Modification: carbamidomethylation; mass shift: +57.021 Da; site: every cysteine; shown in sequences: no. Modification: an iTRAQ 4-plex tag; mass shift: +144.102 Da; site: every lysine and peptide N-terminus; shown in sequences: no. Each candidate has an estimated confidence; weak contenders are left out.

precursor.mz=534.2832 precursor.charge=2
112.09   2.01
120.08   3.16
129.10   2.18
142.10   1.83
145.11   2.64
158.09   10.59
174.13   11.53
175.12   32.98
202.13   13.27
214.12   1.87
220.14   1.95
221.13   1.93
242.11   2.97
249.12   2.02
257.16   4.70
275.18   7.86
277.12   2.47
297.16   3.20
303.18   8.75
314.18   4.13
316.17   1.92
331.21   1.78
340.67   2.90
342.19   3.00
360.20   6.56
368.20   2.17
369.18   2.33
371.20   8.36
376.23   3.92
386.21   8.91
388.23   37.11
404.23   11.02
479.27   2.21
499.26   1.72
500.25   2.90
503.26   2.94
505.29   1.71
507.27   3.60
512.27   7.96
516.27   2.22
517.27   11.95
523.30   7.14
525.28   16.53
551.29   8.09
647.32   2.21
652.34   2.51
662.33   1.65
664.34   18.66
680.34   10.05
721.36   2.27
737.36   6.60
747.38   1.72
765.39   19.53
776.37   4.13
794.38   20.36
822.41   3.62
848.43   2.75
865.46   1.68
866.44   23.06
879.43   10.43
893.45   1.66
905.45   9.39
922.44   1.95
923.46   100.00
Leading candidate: GTTFEGGVR
Match probability: 99%
Monoisotopic mass: 1066.5529 Da | Precursor mass error: -1.0 ppm | Intensity explained: 66% | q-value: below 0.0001 | Protein's organism: Mus musculus | Order taken from the database: none
Peaks accounted for: {"y1": 175.12, "y3": 331.21, "y4": 388.23, "y5": 517.27, "y6": 664.34, "y7": 765.39, "y8": 866.44, "b1": 202.13, "b2": 303.18, "b3": 404.23, "b4": 551.29, "b5": 680.34, "b6": 737.36, "b7": 794.38, "b8": 893.45, "y1-NH3": 158.09, "y2-NH3": 257.16, "y3-NH3": 314.18, "y4-NH3": 371.20, "y5-H2O": 499.26, "y5-NH3": 500.25, "y6-NH3": 647.32, "y7-H2O": 747.38, "y8-H2O": 848.43, "b3-H2O": 386.21, "b5-H2O": 662.33, "b7-H2O": 776.37, "a1": 174.13, "a2": 275.18, "a3": 376.23, "a4": 523.30, "a5": 652.34, "a8": 865.46, "precursor-H2O++": 525.28, "internal GGV": 214.12, "internal TF-CO": 221.13, "internal TF": 249.12, "internal FE": 277.12, "Imm-R-NH3": 112.09, "Imm-F": 120.08, "tag ion": 145.11}

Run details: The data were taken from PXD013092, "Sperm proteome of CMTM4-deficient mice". Organism(s): Mus musculus. The sample was digested using trypsin. MS/MS acquired on Q Exactive.